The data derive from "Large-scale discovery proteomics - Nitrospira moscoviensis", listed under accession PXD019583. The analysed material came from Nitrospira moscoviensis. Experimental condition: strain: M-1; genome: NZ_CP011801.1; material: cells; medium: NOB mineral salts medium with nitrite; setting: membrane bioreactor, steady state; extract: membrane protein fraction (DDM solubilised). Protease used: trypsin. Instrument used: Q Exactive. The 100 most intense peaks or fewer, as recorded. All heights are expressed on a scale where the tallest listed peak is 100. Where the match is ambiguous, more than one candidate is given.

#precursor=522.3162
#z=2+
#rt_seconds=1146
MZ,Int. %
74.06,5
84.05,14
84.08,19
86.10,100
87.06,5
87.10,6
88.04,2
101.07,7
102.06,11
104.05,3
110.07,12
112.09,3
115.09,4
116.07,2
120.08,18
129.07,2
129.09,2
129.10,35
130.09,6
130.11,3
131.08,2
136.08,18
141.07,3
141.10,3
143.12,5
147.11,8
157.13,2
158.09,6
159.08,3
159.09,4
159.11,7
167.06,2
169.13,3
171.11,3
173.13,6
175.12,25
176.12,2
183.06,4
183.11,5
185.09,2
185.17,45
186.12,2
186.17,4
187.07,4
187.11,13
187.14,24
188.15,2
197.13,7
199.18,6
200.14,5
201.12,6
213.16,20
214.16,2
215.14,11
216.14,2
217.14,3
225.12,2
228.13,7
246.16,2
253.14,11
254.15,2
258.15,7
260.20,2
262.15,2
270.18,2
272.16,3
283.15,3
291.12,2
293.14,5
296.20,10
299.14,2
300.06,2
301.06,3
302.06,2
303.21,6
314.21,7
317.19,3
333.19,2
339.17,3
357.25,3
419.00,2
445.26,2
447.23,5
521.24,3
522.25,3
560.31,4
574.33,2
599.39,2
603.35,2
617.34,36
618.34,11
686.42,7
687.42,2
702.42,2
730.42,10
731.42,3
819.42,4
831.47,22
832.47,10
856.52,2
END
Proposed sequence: LVTIGLNASR
How sure: 99%
Competing matches: none close
Formula: C45H82N14O14; Calculated monoisotopic mass: 1042.6135 Da; Mass error: +4.2 ppm; Matched intensity: 58%; Cleavages seen: 8 of 9; Species: Nitrospira moscoviensis; Precursor neutral mass: 1042.618 Da; Order not shown by the fragments: L1-V2
Ion assignments:
ion	m/z
imm T	74.06
imm L/I	86.10
imm N	87.06
imm L/I 13C	87.10
imm R-NH3	112.09
internal AS-CO	131.08
internal AS-H2O	141.07
internal IG-CO	143.12
y1-NH3+	158.09
internal AS	159.08
internal IG	171.11
internal VT-CO	173.13
y1+	175.12
y1+ 13C	176.12
internal VT-H2O	183.11
a2+	185.17
a2+ 13C	186.17
internal TI-CO	187.14
internal TI-CO 13C	188.15
internal TI-H2O	197.13
internal LN-CO	200.14
internal VT	201.12
b2+	213.16
b2+ 13C	214.16
internal TI	215.14
internal TI 13C	216.14
internal LN	228.13
internal TIG-H2O	254.15
y2+	262.15
internal TIG	272.16
b3-H2O+	296.20
b3+	314.21
y3+	333.19
y4+	447.23
y5+	560.31
y6+	617.34
y6+ 13C	618.34
y7+	730.42
y7+ 13C	731.42
y8+	831.47
y8+ 13C	832.47